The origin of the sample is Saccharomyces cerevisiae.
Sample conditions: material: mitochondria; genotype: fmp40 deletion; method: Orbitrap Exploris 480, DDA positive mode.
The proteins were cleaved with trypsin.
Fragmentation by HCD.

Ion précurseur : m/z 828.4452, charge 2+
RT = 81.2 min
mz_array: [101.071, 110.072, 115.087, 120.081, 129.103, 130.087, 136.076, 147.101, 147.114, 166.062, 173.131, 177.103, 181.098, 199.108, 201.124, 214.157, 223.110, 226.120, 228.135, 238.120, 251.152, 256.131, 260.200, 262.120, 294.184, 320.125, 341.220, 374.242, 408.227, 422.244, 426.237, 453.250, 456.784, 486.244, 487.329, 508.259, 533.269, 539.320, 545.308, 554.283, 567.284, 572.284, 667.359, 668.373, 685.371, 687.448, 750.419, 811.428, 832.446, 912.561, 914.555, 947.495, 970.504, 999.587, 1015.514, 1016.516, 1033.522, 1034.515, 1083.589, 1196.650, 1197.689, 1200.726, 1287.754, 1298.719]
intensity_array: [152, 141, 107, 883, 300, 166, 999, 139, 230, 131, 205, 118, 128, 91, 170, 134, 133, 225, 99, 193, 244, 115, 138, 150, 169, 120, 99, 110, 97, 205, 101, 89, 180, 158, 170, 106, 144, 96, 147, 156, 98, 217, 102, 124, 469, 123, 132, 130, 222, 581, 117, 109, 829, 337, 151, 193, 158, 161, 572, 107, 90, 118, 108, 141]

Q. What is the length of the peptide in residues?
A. Peptide length = 16 residues.

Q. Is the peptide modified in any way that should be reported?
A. No.

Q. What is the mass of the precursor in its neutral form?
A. 1654.876 Da, which is the difference m/z − 1.00728 multiplied by 2.

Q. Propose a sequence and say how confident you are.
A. GFGPTLLGYSIQGAFK
Estimated confidence: near certain
Competing matches: none

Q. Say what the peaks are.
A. 101.071 -> imm Q, 120.081 -> imm F, 129.103 -> y_1-H2O, 130.087 -> y_1-NH3, 136.076 -> imm Y, 147.114 -> y_1, 177.103 -> a_2, 238.120 -> int(GPT-H2O), 256.131 -> int(GPT), 262.120 -> b_3, 294.184 -> y_2, 422.244 -> y_4, 533.269 -> y_5-NH3, 668.373 -> b_7-H2O, 750.419 -> y_7, 970.504 -> y_9, 1083.589 -> y_10

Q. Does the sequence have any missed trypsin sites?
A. No, none.

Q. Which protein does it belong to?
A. Mitochondrial phosphate carrier protein (MIR1, P23641), residues 75 to 90.

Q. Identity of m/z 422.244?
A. mz=422.244; ion=y_4; description=the last 4 residues (GAFK), charge 1+

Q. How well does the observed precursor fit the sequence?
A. Referenced to the computed m/z of 828.4432, the error is +2.4 ppm.